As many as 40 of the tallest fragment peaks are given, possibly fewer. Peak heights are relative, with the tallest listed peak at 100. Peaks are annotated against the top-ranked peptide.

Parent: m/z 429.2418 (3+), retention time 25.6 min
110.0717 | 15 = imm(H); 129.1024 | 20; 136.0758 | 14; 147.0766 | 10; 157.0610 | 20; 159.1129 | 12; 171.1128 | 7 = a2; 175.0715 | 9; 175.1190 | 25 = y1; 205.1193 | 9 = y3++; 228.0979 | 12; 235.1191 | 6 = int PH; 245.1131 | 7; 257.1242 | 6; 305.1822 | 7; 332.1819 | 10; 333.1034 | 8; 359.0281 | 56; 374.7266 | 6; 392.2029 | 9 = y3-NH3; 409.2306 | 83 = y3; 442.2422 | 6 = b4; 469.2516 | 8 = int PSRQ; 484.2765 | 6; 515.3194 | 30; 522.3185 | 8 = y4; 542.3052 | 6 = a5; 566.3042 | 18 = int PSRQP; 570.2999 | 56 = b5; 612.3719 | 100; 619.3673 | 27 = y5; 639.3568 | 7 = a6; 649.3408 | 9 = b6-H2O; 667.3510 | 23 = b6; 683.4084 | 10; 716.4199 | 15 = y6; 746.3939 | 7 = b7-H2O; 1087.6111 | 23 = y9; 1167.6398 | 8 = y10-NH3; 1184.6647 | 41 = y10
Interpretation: TPSRQPPLPHR
Assignment confidence: 0.99
Modifications: none
Mass error: -1.2 ppm
Bond coverage: 8 of 10
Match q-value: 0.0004
Protein: KH domain-containing, RNA-binding, signal transduction-associated protein 1 (KHDRBS1, Q07666)
Species: Homo sapiens
Likely also present: SSAPPLTGK [z=2] - 175.0715 is b2; 305.1822 is y3; 515.3194 is y5; 612.3719 is y6; 683.4084 is y7

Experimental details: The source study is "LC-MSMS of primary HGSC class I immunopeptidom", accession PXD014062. The origin of the sample is Homo sapiens. Sample details: material: ovarian tumor tissue; clinical group: high-grade serous ovarian carcinoma; extract: MHC class I immunoprecipitated peptides (W6/32). Sample preparation did not include digestion with a protease. These spectra were measured on Q Exactive HF.